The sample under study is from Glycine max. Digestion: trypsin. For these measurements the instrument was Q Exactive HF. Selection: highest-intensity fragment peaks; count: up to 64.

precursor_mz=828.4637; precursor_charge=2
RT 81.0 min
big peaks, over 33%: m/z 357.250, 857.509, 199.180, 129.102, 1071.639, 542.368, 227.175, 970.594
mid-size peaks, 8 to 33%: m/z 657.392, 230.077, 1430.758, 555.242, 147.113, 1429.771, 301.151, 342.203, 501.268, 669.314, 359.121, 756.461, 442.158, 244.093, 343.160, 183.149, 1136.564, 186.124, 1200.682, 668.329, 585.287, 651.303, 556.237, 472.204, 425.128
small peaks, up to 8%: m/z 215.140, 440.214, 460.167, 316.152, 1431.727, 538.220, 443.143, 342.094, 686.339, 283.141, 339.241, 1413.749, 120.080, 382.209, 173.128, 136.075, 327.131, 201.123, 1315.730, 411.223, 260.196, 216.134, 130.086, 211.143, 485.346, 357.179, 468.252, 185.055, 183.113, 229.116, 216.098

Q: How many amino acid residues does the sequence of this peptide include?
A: Residue count: 15.

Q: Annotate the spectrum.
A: 357.250 [y3], 857.509 [y8], 199.180 [a2], 129.102 [y1-H2O], 1071.639 [y10], 542.368 [y5], 227.175 [b2], 970.594 [y9], 657.392 [y6], 230.077 [int. DN], 147.113 [y1], 301.151 [int. DGK], 342.203 [b3], 669.314 [b6-NH3], 359.121 [int. DNE], 756.461 [y7], 244.093 [int. NE], 343.160 [int. LDN], 183.149 [int. PI-CO], 186.124 [int. GK], 1200.682 [y11], 668.329 [b6-H2O], 585.287 [b5], 472.204 [int. LDNE], 215.140 [int. TI], 460.167 [int. DNET], 316.152 [int. TVD], 686.339 [b6], 339.241 [y3-H2O], 173.128 [int. TV-CO], 201.123 [int. TV], 260.196 [y2], 130.086 [y1-NH3], 211.143 [int. PI], 485.346 [y4], 183.113 [int. TV-H2O], 229.116 [int. LD], 216.098 [int. NE-CO]

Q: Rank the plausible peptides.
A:
1. ILDNETITVDGKPIK (very high, 99%)

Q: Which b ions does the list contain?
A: b2, b3, b5 and b6.